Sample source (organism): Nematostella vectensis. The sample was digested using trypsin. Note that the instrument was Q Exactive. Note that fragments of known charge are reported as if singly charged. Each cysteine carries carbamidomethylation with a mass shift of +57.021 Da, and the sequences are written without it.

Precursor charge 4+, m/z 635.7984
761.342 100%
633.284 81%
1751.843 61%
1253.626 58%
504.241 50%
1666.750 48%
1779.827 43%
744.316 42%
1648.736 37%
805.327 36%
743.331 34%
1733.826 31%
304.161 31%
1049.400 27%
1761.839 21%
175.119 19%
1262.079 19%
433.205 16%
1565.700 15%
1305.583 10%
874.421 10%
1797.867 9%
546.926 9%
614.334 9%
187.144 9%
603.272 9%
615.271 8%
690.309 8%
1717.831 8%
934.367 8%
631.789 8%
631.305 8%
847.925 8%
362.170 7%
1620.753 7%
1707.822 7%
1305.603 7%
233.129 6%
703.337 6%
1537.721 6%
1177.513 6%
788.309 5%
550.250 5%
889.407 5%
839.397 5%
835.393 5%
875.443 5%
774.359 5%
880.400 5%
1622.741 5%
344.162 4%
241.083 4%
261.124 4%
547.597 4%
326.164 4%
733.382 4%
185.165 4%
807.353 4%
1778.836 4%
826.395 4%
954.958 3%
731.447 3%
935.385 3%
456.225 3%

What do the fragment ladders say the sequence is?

At charge 4+, a precursor m/z of 635.7984 gives a neutral mass of 2539.164 Da.

y series, read from the C-terminus, beginning at water plus a proton (19.018):
y1 175.119: +156.101 = R
y2 304.161: +129.042 = E
y3 433.205: +129.044 = E
y4 504.241: +71.036 = A
y5 633.284: +129.043 = E
y6 761.342: +128.058 = Q
y7 874.421: +113.079 = L/I
Delta mass, final y ion to intact peptide (MH+): 1665.75 = a gap of unknown composition

b series, N-terminal end first, starting from the mass of a proton (1.007):
b(n) 603.272: +602.265 = a gap of unknown composition
b(n) 690.309: +87.037 = S
b(n) 805.327: +115.018 = D
b(n) 934.367: +129.040 = E
b(n) 1049.400: +115.033 = D
b(n) 1177.513: +128.113 = K

The complement of y 874.421 lies 489.25 from b 1177.513: a gap of unknown composition

Sequence with mass gaps: [gap 602.265]SDEDK[gap 489.25]LQEAEER. Read L as L or I.

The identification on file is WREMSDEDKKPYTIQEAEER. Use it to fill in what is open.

602.265 = WREM (calculated 602.264)
489.25 = KPYT (calculated 489.259)
The whole peptide comes to 2539.165 Da, against 2539.164 measured.

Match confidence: 99%
Ion assignments:
y1 +R: 175.119
y2 +E: 304.161
y3 +E: 433.205
y4 +A: 504.241
y5 +E: 633.284
y6 +Q: 761.342
y7 +I: 874.421
y18^4: 550.250
b4: 603.272
b5 +S: 690.309
b6 +D: 805.327
b7 +E: 934.367
b8 +D: 1049.400
b9 +K: 1177.513
b10 +K: 1305.583
b12 +PY: 1565.700
b13 +T: 1666.750
b14 +I: 1779.827
b17^3 +QEA: 703.337
y5-18: 615.271
y6-18: 743.331
y6-17: 744.316
y14-18: 1717.831
b2-17: 326.164
b6-17: 788.309
b12-18^2: 774.359
b13-18: 1648.736
b14-18: 1761.839
a14: 1751.843
parent-18^4: 631.305
int PY-28: 233.129
int PY: 261.124
int PYT-18: 344.162
int PYT: 362.170